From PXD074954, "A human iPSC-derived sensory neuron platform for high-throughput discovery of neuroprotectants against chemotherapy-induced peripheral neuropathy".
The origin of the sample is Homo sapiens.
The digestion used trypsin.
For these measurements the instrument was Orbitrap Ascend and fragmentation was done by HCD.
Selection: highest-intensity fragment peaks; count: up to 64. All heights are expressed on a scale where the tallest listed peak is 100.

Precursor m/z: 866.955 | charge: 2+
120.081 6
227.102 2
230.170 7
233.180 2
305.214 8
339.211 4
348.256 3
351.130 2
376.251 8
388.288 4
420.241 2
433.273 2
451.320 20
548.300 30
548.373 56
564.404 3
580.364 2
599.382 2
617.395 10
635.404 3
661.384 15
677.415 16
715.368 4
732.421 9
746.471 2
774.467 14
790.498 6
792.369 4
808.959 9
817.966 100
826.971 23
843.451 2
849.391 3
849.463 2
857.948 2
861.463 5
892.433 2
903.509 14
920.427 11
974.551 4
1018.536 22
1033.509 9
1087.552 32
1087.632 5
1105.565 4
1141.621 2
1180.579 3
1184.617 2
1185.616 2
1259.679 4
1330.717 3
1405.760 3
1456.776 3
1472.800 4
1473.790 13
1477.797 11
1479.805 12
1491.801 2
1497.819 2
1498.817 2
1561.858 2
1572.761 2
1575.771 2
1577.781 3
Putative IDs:
1) (tmtpro)-AGDLLEDS(ph)PK(tmtpro)	confident
PTMs: a TMTpro tag on the N-terminus, phosphorylation on S8 and a TMTpro tag on K10 | Molecular formula: C60[13C]14H124N13[15N]4O27P | Matched intensity: 65% | Backbone bonds with an ion: 9 of 9 | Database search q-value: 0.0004 | Protein's organism: Homo sapiens | Measured neutral mass: 1731.895 Da
Fragment ions: p-H3PO4²⁺ = 817.966 | y2 = 548.373 | b8-H3PO4 = 1087.552 | b3 = 548.300 | b7 = 1018.536 | y1 = 451.320 | b4 = 661.384 | b5 = 774.467 | b6 = 903.509 | y3-H3PO4 = 617.395 | y4-H3PO4 = 732.421 | tag ion = 305.214 | b1 = 376.251 | y7-H3PO4 = 1087.632 | y5-H3PO4 = 861.463 | y6-H3PO4 = 974.551 | y9-H3PO4 = 1259.679 | y3 = 715.368 | a1 = 348.256 | a5 = 746.471 | y7 = 1185.616 | p-H2O²⁺ = 857.948 | b2 = 433.273 | b9-H3PO4 = 1184.617